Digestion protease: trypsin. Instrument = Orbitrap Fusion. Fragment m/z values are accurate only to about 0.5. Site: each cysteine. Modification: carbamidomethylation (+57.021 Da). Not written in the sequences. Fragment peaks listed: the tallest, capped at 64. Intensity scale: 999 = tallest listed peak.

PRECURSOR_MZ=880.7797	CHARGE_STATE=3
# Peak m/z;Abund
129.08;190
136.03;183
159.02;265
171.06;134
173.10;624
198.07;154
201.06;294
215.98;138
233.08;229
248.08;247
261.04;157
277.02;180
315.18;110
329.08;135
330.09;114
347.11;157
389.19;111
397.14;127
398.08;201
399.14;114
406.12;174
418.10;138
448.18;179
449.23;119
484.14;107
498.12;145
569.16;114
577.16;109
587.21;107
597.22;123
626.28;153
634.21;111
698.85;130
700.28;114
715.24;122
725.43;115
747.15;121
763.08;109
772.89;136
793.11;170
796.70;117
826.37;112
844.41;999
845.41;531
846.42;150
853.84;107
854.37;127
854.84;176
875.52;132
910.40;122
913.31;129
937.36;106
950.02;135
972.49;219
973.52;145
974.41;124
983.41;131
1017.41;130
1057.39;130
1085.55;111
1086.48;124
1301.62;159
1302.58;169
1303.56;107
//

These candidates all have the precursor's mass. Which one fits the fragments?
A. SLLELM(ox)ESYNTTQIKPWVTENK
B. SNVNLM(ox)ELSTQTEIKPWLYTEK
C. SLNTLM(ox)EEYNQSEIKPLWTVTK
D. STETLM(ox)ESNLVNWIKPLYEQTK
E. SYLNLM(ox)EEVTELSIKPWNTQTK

Option C.

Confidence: very high, 99%
Marked peaks: 248.08 y2+, 347.11 y3+, 448.18 y4+, 634.21 y5+, 844.41 y7+, 972.49 y8+, 1085.55 y9+, 1301.62 y11+, 715.24 y12++, 772.89 y13++, 854.37 y14++, 983.41 y16++, 201.06 b2+, 315.18 b3+, 398.08 b4-H2O+, 173.10 a2+, 136.03 immonium Y, 159.02 immonium W, 845.41 y7+ iso1, 973.52 y8+ iso1